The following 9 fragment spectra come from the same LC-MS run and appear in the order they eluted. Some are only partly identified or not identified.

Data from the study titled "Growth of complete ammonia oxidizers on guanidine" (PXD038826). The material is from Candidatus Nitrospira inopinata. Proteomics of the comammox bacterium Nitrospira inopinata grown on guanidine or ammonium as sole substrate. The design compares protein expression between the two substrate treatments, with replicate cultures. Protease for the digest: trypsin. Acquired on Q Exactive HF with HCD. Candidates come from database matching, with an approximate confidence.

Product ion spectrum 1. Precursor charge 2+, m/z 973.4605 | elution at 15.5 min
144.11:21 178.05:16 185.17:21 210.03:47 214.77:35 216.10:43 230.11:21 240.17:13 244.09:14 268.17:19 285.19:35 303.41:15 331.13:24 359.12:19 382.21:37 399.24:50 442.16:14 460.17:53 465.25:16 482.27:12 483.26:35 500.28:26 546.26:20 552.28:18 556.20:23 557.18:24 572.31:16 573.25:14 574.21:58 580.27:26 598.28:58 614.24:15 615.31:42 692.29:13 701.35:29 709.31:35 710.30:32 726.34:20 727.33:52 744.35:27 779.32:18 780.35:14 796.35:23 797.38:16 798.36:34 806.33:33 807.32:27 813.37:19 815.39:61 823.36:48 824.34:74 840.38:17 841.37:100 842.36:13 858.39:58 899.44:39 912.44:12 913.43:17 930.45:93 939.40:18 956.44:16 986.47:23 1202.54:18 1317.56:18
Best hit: LVEGTQDSESPQQGAGGER as its M+1 isotope, probability 85%
Annotation: 185.17 = a2, 546.26 = y6, 726.34 = b7-NH3, 813.37 = b8-NH3, 899.44 = y9, 986.47 = y10, 1202.54 = y12, 1317.56 = y13

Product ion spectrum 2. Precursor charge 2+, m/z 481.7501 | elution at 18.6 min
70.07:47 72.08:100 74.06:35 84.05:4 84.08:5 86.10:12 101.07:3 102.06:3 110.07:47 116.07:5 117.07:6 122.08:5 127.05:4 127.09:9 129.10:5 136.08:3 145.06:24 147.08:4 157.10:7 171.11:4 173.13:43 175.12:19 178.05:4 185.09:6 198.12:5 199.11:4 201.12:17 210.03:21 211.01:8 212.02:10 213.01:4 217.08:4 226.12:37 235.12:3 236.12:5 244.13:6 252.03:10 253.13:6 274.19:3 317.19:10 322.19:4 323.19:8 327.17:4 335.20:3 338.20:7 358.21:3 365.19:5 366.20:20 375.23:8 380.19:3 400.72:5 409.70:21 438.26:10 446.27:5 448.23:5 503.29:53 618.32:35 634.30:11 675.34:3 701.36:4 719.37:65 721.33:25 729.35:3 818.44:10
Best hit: [Carbamyl]-TVTDGATVR, probability 90%
Annotation: 72.08 = V immonium, 74.06 = T immonium, 117.07 = a1, 145.06 = b1, 173.13 = internal-VT-CO, 175.12 = y1, 201.12 = internal-VT, 217.08 = internal-TD, 226.12 = b2-H2O, 244.13 = b2, 274.19 = y2, 317.19 = a3, 327.17 = b3-H2O, 358.21 = y3-NH3, 375.23 = y3, 400.72 = y8-H2O^2, 446.27 = y4, 503.29 = y5, 618.32 = y6, 701.36 = y7-H2O, 719.37 = y7, 818.44 = y8

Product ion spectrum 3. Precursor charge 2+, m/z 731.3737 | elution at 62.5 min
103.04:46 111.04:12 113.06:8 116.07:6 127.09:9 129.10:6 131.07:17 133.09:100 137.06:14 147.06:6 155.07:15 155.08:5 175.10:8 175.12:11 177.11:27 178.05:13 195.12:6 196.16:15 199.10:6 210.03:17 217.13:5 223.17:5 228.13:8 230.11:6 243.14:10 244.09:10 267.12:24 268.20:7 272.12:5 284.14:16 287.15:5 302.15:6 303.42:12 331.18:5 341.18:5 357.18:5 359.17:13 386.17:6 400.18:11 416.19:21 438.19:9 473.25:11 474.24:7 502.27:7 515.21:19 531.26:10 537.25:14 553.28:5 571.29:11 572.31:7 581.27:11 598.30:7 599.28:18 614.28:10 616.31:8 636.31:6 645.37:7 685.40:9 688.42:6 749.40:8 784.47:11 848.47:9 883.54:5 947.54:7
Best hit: [Carbamyl]-DINEVVLVGGM[Oxidation]TR, probability 35%
Annotation: 175.12 = y1, 272.12 = b2, 386.17 = b3, 473.25 = y5-CH4SO, 515.21 = b4, 537.25 = y5, 572.31 = y6-CH4SO, 614.28 = b5, 636.31 = y6, 685.40 = y7-CH4SO, 749.40 = y7, 784.47 = y8-CH4SO, 848.47 = y8, 883.54 = y9-CH4SO, 947.54 = y9

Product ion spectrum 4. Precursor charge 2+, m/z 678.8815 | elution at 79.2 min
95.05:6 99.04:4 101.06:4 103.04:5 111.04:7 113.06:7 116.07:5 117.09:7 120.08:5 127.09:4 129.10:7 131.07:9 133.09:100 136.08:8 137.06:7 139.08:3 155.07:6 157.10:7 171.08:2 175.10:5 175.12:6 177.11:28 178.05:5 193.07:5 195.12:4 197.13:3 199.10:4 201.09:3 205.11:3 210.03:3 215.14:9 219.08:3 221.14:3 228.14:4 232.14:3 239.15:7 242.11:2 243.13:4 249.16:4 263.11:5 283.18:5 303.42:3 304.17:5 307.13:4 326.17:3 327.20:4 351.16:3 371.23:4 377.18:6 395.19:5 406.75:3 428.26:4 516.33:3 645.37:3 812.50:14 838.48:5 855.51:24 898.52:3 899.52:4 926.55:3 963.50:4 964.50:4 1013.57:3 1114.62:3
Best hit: ELTSAPLEIK[Carbamyl]GR, probability 85%
Annotation: 175.12 = y1, 215.14 = a2, 232.14 = y2, 243.13 = b2, 326.17 = b3-H2O, 428.26 = y7^2, 516.33 = y4, 645.37 = y5, 838.48 = y7-NH3, 855.51 = y7, 926.55 = y8, 1013.57 = y9, 1114.62 = y10

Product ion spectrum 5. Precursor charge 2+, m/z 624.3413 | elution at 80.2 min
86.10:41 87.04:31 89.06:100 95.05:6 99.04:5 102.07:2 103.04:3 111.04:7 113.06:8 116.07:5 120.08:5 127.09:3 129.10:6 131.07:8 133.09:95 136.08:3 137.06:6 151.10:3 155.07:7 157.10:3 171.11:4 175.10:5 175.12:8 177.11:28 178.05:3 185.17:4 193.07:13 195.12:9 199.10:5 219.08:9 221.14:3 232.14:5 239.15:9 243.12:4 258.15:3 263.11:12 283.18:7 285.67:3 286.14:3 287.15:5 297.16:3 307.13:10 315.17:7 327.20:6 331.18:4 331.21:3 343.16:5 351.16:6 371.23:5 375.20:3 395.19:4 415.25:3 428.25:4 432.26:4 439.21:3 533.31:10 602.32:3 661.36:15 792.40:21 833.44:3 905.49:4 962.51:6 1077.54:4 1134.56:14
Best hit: IGN[Deamidated]GLMQTTVGR, probability 90%
Annotation: 86.10 = L/I immonium, 171.11 = b2, 175.12 = y1, 232.14 = y2, 258.15 = a3, 286.14 = b3, 315.17 = a4, 331.21 = y3, 343.16 = b4, 432.26 = y4, 533.31 = y5, 661.36 = y6, 792.40 = y7, 905.49 = y8, 962.51 = y9, 1077.54 = y10, 1134.56 = y11

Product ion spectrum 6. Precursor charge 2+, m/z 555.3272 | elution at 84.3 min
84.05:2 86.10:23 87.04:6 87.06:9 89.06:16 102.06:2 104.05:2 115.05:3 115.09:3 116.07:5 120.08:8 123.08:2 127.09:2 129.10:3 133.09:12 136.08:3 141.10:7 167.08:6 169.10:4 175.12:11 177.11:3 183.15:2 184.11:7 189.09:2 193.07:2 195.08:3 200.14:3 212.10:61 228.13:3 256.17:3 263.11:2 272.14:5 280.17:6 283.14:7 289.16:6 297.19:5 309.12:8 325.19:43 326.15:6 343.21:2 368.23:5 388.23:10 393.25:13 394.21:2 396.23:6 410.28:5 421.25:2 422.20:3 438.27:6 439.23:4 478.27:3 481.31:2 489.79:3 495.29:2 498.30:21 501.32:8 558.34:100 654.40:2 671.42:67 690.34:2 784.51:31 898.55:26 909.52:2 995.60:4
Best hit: [Carbamyl]-APNLLGLVNR, probability 70%
Annotation: 86.10 = L/I immonium, 87.06 = a1, 115.05 = b1, 175.12 = y1, 184.11 = a2, 200.14 = internal-NL-CO, 212.10 = b2, 228.13 = internal-NL, 272.14 = y2-NH3, 289.16 = y2, 309.12 = b3-NH3, 325.19 = internal-PNL, 326.15 = b3, 388.23 = y3, 422.20 = b4-NH3, 438.27 = internal-PNLL, 439.23 = b4, 489.79 = y9-NH3^2, 495.29 = internal-PNLLG, 498.30 = y9^2, 501.32 = y4, 558.34 = y5, 654.40 = y6-NH3, 671.42 = y6, 784.51 = y7, 898.55 = y8, 995.60 = y9

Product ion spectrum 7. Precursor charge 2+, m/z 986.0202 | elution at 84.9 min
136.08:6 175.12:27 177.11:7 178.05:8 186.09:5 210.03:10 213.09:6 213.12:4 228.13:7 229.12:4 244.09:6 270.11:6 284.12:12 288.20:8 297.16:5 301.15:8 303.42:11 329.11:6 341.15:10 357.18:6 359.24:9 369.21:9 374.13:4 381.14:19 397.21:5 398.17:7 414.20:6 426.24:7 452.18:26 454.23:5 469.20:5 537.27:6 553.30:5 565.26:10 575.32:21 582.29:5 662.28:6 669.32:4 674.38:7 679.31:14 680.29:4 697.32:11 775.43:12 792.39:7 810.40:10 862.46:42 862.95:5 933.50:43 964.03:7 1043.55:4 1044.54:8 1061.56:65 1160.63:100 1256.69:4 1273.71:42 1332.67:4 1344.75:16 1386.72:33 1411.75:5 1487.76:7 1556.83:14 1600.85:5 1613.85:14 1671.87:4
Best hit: LDQGPDAIVQASTVSEAIR as its M+1 isotope, probability 99%
Annotation: 175.12 = y1, 186.09 = internal-QG, 213.09 = internal-PD, 228.13 = internal-VQ, 229.12 = b2, 244.09 = internal-DQ, 270.11 = internal-GPD, 284.12 = internal-PDA, 288.20 = y2, 341.15 = internal-GPDA, 357.18 = b3, 359.24 = y3, 397.21 = internal-PDAI, 398.17 = internal-DQGP, 414.20 = b4, 575.32 = y5, 674.38 = y6, 679.31 = b7-H2O, 680.29 = b7-NH3, 697.32 = b7, 775.43 = y7, 792.39 = b8-H2O, 810.40 = b8, 862.46 = y8, 933.50 = y9, 1043.55 = y10-H2O, 1044.54 = y10-NH3, 1061.56 = y10, 1160.63 = y11, 1256.69 = y12-NH3, 1273.71 = y12, 1344.75 = y13, 1556.83 = y15, 1613.85 = y16

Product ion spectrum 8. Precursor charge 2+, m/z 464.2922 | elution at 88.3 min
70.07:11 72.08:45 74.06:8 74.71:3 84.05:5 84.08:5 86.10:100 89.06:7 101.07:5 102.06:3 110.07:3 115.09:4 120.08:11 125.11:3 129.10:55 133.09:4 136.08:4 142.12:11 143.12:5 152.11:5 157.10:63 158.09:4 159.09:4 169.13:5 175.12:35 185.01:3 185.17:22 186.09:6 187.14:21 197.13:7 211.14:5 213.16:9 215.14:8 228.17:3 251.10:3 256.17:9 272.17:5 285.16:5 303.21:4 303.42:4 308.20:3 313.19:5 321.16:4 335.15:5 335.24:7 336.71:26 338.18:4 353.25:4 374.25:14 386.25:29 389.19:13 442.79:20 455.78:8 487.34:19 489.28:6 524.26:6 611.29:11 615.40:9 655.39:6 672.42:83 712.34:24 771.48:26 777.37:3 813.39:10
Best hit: [Carbamyl]-LVGQIAKR, probability 85%
Annotation: 72.08 = V immonium, 84.05 = Q-NH3 immonium, 84.08 = K-NH3 immonium, 86.10 = L/I immonium, 101.07 = Q immonium, 129.10 = a1, 157.10 = b1, 158.09 = y1-NH3, 175.12 = y1, 186.09 = internal-GQ, 228.17 = a2, 256.17 = b2, 285.16 = internal-VGQ, 303.21 = y2, 308.20 = y5^2, 313.19 = b3, 336.71 = y6^2, 374.25 = y3, 386.25 = y7^2, 455.78 = prec-NH3^2, 487.34 = y4, 615.40 = y5, 655.39 = y6-NH3, 672.42 = y6, 771.48 = y7

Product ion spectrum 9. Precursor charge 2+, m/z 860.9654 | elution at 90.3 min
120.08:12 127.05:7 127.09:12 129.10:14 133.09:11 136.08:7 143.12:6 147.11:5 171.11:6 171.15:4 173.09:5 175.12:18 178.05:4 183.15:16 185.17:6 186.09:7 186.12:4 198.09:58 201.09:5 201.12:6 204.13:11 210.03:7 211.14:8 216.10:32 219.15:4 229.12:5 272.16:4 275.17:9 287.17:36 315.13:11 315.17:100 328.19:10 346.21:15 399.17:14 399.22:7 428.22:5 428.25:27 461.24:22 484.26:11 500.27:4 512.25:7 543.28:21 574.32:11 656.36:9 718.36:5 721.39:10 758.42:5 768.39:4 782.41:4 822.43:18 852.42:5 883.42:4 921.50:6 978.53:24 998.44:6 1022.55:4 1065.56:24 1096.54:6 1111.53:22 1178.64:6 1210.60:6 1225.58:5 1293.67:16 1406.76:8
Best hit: [Carbamyl]-TAVIDLSGVTFIDAAGK, probability 90%
Annotation: 120.08 = F immonium, 129.10 = y1-H2O, 143.12 = internal-AV-CO, 147.11 = y1, 171.11 = internal-AV, 186.12 = y2-H2O, 198.09 = b2-H2O, 201.12 = internal-LS, 204.13 = y2, 216.10 = b2, 229.12 = internal-ID, 275.17 = y3, 287.17 = a3, 315.13 = internal-DAAG, 315.17 = b3, 328.19 = internal-VID, 346.21 = y4, 399.22 = internal-AVID, 428.25 = b4, 461.24 = y5, 543.28 = b5, 574.32 = y6, 656.36 = b6, 721.39 = y7, 782.41 = b8-H2O, 822.43 = y8, 921.50 = y9, 978.53 = y10, 1065.56 = y11, 1178.64 = y12, 1293.67 = y13, 1406.76 = y14